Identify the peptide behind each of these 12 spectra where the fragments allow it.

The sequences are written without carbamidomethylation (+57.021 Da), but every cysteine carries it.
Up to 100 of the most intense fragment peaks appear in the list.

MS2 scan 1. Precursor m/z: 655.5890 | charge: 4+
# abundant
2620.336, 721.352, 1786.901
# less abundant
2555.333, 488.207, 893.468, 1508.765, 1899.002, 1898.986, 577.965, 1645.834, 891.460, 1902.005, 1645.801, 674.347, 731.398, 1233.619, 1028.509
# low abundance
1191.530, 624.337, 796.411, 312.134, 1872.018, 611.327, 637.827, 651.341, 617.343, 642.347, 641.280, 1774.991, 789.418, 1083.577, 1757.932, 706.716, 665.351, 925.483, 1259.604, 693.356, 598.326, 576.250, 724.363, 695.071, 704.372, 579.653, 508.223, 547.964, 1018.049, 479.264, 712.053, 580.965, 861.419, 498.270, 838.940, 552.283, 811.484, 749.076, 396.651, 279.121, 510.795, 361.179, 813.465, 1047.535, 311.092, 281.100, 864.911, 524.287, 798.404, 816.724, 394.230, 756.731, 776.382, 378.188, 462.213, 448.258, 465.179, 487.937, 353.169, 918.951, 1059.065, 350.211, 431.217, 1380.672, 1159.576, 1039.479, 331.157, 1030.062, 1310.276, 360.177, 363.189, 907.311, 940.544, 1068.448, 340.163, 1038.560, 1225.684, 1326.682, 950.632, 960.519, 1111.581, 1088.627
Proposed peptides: {"M[+15.9949]NNKPLFLHHVIMHGIPNFESK": "strong, 90%"}
Chemical formula: C119H183N33O30S2
Monoisotopic mass: 2618.3250 Da
Precursor mass error: +0.7 ppm
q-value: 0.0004
Precursor neutral mass: 2618.327 Da
What each peak is: 361.18 y6 2+; 363.19 y3; 431.22 b7 2+; 651.34 p-NH3 4+; 665.35 b11-H2O 2+; 674.35 b11 2+; 721.35 y6; 796.41 b13 2+; 861.42 b7; 891.46 y8; 893.47 b15 2+; 1028.51 y9; 1083.58 a9; 1111.58 b9; 1159.58 y10; 1508.77 y13; 1645.83 y14; 1898.99 b16

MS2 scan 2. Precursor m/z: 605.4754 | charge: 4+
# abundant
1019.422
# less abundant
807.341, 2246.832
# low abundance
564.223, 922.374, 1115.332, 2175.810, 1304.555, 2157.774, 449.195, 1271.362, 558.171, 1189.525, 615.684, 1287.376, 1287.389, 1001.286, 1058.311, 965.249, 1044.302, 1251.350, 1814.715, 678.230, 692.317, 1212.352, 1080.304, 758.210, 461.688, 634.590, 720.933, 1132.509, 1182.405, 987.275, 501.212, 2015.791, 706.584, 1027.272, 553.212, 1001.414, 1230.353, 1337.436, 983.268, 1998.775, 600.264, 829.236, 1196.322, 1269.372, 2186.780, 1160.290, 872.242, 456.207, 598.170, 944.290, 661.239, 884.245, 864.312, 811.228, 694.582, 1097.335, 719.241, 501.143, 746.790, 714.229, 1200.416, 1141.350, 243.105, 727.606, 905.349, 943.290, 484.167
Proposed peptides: {"GDACDHDDDNDGIPDDKDNCR": "very strong, 99%"}
Chemical formula: C90H135N31O44S2
Monoisotopic mass: 2417.8721 Da
Precursor mass error: +0.2 ppm
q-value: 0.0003
Precursor neutral mass: 2417.872 Da
What each peak is: 449.20 y3; 456.21 int(PDDK); 461.69 y7 2+; 501.14 b9 2+; 501.21 y8-H2O 2+; 558.17 b10 2+; 564.22 y4; 615.68 b11 2+; 692.32 y5; 807.34 y6; 905.35 y7-NH3; 922.37 y7; 983.27 b9-H2O; 1001.29 b9; 1001.41 y8-H2O; 1019.42 y8; 1097.34 b10-H2O; 1115.33 b10; 1132.51 y9; 1189.53 y10; 1212.35 b11-H2O; 1230.35 b11; 1269.37 b12-H2O; 1287.38 b12; 1304.56 y11; 1998.78 y17-NH3; 2015.79 y17; 2157.77 y18-H2O; 2175.81 y18; 2246.83 y19

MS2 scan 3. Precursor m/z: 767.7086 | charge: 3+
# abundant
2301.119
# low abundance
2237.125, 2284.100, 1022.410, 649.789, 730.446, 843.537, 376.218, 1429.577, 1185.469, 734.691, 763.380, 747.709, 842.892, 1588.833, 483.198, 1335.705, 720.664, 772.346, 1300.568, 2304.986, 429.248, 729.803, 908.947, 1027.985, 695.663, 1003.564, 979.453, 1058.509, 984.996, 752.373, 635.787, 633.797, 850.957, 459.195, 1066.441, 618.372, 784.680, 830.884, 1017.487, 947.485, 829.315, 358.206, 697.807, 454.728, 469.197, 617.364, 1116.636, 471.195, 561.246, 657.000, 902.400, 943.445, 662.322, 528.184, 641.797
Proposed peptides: {"VSM[+15.9949]HQDNHGYICLLIQGATK": "strong, 90%"}
Chemical formula: C98H157N29O31S2
Monoisotopic mass: 2300.1042 Da
Precursor mass error: -0.1 ppm
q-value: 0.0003
Precursor neutral mass: 2300.104 Da
What each peak is: 358.21 y4-H2O; 376.22 y4; 471.20 b4; 483.20 b8 2+; 617.36 y6; 649.79 b11 2+; 729.80 b12 2+; 730.45 y7; 734.69 y19 3+; 842.89 b14 2+; 843.54 y8; 1003.56 y9; 1022.41 b9; 1116.64 y10; 1185.47 b10; 2301.12 p

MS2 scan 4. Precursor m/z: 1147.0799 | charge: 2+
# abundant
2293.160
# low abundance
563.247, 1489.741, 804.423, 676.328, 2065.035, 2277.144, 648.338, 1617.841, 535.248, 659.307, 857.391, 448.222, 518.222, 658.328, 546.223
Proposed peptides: {"LDGNYLKPPIPLDLMMCFR": "strong, 90%"}
Chemical formula: C104H165N25O27S3
Monoisotopic mass: 2292.1469 Da
Precursor mass error: -0.7 ppm
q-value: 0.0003
Precursor neutral mass: 2292.145 Da
What each peak is: 448.22 int(GNYL); 535.25 a5; 546.22 b5-NH3; 563.25 b5; 648.34 a6; 658.33 b6-H2O; 659.31 b6-NH3; 676.33 b6; 804.42 b7; 857.39 y6; 1489.74 y12; 1617.84 y13; 2065.04 y17; 2293.16 p

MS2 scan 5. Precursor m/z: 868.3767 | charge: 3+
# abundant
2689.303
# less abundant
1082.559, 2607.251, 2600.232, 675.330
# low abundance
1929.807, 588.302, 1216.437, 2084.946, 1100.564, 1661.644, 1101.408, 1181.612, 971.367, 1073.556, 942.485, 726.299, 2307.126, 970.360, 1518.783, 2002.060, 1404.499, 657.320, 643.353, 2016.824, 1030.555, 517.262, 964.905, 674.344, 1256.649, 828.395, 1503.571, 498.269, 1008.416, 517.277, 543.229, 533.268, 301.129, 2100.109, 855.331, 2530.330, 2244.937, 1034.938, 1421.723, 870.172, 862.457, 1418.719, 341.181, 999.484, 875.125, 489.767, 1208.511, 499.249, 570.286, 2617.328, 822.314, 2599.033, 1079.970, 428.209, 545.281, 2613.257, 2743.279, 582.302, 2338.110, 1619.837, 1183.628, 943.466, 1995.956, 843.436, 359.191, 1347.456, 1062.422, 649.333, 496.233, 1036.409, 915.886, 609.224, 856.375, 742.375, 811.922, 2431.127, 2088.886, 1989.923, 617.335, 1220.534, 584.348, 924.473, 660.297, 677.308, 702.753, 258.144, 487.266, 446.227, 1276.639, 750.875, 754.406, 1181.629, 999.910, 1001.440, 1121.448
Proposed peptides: {"GISTSAASPAVGTVGMDMDEDDDFSK": "very strong, 99%"}
Chemical formula: C106H167N27O45S2
Monoisotopic mass: 2602.1051 Da
Precursor mass error: +1.2 ppm
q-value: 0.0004
Precursor neutral mass: 2602.108 Da
What each peak is: 258.14 b3; 341.18 b4-H2O; 359.19 b4; 428.21 b5-H2O; 446.23 b5; 496.23 y4; 499.25 b6-H2O; 517.26 b6; 570.29 b7-H2O; 588.30 b7; 657.32 b8-H2O; 675.33 b8; 702.75 y12 2+; 726.30 y6; 822.31 y15-H2O 2+; 843.44 b10; 855.33 y7; 924.47 b11-H2O; 942.49 b11; 964.91 y18 2+; 970.36 y8; 999.91 y19-NH3 2+; 1008.42 y19 2+; 1034.94 y20-H2O 2+; 1082.56 b13-H2O; 1100.56 b13; 1101.41 y9; 1181.61 b14-H2O; 1208.51 y24-NH3 2+; 1216.44 y10; 1256.65 b15; 1347.46 y11; 1404.50 y12; 1503.57 y13; 1661.64 y15; 2244.94 y22

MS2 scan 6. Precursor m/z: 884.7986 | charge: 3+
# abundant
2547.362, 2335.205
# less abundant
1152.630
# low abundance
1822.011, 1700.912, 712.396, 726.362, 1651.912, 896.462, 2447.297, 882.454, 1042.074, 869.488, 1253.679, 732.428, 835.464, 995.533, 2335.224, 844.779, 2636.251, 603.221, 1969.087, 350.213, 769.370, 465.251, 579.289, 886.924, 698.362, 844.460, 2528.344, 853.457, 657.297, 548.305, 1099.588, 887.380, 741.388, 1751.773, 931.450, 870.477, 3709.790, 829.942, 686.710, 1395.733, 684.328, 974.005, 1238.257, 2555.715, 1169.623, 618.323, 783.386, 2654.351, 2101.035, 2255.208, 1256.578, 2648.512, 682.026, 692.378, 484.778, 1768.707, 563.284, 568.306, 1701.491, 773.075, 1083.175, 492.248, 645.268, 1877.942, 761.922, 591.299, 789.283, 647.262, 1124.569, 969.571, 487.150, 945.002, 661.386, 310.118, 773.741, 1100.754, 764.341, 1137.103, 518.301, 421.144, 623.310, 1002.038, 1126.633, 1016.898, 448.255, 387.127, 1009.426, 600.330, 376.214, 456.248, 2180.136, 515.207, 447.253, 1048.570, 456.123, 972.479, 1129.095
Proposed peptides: no confident match
Precursor neutral mass: 2651.374 Da

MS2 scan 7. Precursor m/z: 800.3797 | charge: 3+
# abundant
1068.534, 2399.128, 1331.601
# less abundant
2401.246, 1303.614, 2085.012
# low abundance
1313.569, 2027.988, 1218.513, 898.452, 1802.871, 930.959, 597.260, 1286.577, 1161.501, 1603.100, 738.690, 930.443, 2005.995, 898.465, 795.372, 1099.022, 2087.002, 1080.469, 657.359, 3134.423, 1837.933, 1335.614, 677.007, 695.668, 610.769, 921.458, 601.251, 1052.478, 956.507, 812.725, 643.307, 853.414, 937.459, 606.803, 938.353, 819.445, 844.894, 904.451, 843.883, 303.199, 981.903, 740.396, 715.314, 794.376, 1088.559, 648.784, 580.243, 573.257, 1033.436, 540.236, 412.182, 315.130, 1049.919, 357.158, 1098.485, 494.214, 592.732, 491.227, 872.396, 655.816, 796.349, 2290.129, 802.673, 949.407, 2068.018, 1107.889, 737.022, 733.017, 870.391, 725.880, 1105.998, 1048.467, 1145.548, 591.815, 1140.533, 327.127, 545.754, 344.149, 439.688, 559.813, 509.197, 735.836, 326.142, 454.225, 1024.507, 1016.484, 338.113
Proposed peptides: none found
Precursor neutral mass: 2398.117 Da

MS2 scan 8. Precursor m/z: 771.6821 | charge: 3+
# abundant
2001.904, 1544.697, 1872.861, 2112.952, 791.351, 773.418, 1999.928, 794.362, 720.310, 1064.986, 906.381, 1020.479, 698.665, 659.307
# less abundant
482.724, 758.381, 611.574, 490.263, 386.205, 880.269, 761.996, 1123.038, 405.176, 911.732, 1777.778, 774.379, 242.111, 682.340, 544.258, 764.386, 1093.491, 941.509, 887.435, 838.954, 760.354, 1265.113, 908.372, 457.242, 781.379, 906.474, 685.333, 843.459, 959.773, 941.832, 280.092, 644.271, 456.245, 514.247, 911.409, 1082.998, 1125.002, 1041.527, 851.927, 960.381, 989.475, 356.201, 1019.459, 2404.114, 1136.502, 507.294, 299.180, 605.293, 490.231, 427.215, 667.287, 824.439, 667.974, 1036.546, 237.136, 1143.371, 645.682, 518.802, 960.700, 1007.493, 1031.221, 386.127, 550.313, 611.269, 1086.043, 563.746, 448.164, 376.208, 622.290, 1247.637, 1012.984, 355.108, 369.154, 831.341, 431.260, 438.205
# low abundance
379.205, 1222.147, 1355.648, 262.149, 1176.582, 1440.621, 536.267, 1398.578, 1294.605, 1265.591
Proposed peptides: no reliable match
Precursor neutral mass: 2312.024 Da

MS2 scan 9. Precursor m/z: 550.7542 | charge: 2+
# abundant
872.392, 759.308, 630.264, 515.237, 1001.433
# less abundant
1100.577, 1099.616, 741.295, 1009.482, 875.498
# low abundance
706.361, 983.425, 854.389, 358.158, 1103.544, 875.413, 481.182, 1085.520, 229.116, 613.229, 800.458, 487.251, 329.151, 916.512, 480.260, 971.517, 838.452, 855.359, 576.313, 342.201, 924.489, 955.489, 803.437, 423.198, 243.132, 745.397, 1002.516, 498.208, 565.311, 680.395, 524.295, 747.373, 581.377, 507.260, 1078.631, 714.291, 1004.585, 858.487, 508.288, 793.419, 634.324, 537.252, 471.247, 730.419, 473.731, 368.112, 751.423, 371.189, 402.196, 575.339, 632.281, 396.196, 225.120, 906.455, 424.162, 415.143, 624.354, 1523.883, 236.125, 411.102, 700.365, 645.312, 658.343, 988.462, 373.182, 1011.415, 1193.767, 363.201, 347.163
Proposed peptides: no reliable match
Precursor neutral mass: 1099.494 Da

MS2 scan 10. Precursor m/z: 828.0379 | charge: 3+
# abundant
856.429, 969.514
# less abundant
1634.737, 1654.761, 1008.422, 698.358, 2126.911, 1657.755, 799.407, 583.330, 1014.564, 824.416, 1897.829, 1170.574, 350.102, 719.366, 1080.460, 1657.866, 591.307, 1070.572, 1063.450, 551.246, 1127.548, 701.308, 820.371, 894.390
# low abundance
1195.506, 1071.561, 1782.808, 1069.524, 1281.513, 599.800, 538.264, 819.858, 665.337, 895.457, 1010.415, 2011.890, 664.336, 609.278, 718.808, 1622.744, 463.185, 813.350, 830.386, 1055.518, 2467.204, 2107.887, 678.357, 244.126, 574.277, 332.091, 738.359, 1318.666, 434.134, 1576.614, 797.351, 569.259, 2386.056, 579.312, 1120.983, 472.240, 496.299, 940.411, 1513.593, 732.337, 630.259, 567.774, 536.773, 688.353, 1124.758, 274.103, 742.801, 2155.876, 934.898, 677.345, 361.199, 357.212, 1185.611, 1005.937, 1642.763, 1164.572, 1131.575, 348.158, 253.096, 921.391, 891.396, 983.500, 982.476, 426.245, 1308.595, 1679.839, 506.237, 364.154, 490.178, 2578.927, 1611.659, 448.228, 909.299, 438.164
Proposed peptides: not identified
Precursor neutral mass: 2481.092 Da

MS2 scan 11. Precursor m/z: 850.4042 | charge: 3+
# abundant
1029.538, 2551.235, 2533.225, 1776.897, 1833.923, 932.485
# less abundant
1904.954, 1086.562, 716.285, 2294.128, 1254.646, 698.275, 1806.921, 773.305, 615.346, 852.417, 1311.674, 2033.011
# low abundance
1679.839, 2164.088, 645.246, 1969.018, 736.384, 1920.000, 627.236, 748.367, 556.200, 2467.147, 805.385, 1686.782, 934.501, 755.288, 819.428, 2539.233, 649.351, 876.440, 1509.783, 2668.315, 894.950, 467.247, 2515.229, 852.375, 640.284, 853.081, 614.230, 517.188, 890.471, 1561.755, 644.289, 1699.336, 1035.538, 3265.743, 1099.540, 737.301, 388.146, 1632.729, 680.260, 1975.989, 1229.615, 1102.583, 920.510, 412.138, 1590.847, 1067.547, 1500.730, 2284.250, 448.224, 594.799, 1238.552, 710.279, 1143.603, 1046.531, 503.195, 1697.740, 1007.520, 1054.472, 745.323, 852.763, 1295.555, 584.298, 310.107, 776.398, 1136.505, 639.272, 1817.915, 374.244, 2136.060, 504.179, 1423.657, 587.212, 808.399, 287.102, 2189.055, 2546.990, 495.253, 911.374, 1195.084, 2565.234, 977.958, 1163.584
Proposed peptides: unidentified
Precursor neutral mass: 2548.191 Da

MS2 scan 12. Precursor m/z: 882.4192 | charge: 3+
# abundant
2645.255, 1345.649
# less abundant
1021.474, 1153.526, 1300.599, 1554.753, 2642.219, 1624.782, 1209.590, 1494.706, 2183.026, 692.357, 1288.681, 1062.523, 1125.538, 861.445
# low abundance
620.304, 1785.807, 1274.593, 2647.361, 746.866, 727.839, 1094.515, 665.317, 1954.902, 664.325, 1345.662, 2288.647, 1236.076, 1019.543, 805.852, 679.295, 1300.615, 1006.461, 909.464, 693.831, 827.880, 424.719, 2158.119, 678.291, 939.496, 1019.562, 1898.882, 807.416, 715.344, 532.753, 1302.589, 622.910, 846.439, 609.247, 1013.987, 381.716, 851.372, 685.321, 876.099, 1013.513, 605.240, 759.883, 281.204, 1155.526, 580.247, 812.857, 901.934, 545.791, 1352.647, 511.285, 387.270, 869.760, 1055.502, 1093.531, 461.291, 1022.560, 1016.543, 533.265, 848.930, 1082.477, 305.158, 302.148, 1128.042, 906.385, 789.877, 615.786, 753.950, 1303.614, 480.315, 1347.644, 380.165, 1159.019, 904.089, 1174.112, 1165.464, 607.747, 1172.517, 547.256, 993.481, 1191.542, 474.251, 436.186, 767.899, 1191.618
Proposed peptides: no peptide assigned
Precursor neutral mass: 2644.236 Da

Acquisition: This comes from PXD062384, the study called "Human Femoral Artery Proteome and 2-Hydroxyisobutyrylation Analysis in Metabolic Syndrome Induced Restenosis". The sample was obtained from Homo sapiens. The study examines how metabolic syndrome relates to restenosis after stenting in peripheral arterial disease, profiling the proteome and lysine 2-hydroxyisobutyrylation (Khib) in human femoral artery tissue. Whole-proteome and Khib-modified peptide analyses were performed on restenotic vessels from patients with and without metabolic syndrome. Enzymatic digestion was performed using trypsin. The measurements were made on timsTOF Pro. These are deconvoluted peaks, so an ion of higher charge, the precursor included, can appear at its 1+ m/z.